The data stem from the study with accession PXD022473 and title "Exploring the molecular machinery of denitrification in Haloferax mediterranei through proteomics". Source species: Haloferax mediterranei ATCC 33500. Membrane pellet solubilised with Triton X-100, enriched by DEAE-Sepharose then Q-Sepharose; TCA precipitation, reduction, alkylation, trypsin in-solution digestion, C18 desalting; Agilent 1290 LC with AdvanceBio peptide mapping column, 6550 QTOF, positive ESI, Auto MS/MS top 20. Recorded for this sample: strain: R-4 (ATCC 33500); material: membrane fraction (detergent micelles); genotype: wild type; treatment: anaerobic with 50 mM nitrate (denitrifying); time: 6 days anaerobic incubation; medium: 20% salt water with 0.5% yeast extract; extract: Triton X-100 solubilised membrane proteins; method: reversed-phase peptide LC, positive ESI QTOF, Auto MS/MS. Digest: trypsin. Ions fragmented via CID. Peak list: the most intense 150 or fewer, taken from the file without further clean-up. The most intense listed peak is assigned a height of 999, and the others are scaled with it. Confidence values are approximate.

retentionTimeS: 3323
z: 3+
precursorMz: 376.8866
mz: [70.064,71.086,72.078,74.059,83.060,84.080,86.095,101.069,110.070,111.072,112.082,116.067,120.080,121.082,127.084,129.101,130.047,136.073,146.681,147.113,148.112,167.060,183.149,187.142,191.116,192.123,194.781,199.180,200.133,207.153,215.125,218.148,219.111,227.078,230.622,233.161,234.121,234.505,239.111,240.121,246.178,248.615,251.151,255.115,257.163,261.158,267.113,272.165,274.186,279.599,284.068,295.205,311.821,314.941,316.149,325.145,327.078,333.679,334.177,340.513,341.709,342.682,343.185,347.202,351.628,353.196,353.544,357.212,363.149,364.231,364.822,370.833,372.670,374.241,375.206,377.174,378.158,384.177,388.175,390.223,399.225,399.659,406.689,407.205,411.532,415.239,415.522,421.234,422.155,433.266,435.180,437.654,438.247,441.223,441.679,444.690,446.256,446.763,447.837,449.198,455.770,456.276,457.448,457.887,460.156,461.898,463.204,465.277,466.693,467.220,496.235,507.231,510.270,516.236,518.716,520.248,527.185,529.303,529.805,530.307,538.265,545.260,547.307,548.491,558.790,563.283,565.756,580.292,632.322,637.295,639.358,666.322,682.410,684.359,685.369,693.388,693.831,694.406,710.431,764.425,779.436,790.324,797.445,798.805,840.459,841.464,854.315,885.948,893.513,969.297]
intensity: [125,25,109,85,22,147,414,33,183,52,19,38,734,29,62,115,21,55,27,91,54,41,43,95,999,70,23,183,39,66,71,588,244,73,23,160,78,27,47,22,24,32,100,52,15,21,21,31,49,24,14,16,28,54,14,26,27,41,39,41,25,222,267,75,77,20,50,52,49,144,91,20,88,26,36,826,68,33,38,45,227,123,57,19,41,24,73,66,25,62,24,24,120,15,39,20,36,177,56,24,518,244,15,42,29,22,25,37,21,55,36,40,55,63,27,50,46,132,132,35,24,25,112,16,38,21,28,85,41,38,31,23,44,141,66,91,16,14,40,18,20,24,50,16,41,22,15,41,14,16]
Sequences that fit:
* AFLLHTIDAK, confident, 99%
PTMs: none
Elemental formula: C53H85N13O14
Monoisotopic mass: 1127.6339 Da
Backbone bonds with an ion: 8 of 9
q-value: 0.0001
Protein match: ABC transporter substrate-binding protein (tppA, I3R0K5)
Residues: 212-221
Observed mass: 1127.638 Da
Identified fragments: y1 (147.113); y1++ (74.059); y2 (218.148); y4 (446.256); y5 (547.307); y6 (684.359); y6++ (342.682); y7 (797.445); y7++ (399.225); y8++ (455.770); y9++ (529.303); b2 (219.111); y1-H2O (129.101); y3-NH3 (316.149); y6-H2O++ (333.679); y7-H2O (779.436); y7-H2O++ (390.223); y8-NH3 (893.513); y8-H2O++ (446.763); a2 (191.116); internal FL-CO (233.161); internal HT (239.111); internal FL (261.158); internal LLH (364.231); internal FLL (374.241); internal LLHT (465.277); internal HTID (467.220); immonium K-NH3 (84.080); immonium L/I (86.095); immonium H (110.070); immonium F (120.080); immonium F iso1 (121.082); y9++ iso1 (529.805); y9++ iso2 (530.307)